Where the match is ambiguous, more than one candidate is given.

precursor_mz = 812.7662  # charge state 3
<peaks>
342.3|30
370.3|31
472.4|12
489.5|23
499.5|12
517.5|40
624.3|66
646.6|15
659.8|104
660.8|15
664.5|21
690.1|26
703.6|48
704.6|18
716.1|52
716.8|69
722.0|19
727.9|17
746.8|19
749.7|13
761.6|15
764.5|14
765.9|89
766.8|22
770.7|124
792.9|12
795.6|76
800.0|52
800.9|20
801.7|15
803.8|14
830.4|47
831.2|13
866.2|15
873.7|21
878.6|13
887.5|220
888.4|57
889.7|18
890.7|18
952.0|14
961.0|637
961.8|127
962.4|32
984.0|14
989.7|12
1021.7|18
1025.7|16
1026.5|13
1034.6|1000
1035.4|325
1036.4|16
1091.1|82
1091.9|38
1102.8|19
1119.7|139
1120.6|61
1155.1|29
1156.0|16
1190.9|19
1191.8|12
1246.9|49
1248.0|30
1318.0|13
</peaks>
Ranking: {"GAAGLFFNEVLAPYLGIPKDESK": "99%"}
Modified residues: none
Mass error: +1.3 ppm
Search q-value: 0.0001
Order not shown by the fragments: G1-L5, N8-E9, P13-L15, G16-I17, P18-K23
Peak labels:
370.3 b5
489.5 a6
517.5 b6
659.8 y12(2+)
664.5 b7
703.6 y6
704.6 y6 M+1
716.1 y13(2+)
765.9 y14(2+)
873.7 y8
961.0 y17(2+)
1119.7 b11
1120.6 b11 M+1
1246.9 y11
1248.0 y11 M+1

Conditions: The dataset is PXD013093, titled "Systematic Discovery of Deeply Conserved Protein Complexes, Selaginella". Derived from Selaginella moellendorffii. Sample conditions: run type: fraction series; material: green tissue; extract: native protein extract, size exclusion chromatography; fraction: SEC fraction 26. Proteins were subjected to digestion with trypsin. The instrument in this experiment was Orbitrap Fusion Lumos. Fragments were measured at unit resolution, so match them within 0.5 m/z.